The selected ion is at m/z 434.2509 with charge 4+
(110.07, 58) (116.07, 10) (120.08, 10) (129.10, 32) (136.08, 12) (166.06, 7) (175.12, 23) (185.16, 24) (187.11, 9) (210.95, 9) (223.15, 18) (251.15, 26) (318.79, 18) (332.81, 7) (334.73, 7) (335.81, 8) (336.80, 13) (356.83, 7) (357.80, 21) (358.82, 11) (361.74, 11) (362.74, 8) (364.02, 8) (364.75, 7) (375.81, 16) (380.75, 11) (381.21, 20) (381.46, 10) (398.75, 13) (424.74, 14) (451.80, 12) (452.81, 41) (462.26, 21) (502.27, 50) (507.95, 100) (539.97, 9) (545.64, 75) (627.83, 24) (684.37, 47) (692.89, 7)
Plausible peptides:
- VLHLLRYRNWHAR | 90%
PTMs: none; Calculated mass: 1732.9750 Da; Backbone bonds with an ion: 4 of 12; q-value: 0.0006; Neutral mass: 1732.974 Da
Fragment ions: y11^3 (507.95); y12^3 (545.64); imm. H (110.07); y10-NH3^2 (684.37); int. LH (251.15); a2 (185.16); y9-NH3^2 (627.83); y1 (175.12); y10^3 (462.26); y11^4 (381.21); int. LH-CO (223.15); imm. Y (136.08); y11^4 iso1 (381.46); y10^2 (692.89)

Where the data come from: The specimen is from Homo sapiens. Experimental condition: material: tumor tissue; clinical group: clear cell renal cell carcinoma; extract: HLA class II peptides (Tü39 and L243 immunoprecipitation). No protease step here; the peptides were measured undigested. Acquired on LTQ Orbitrap with HCD.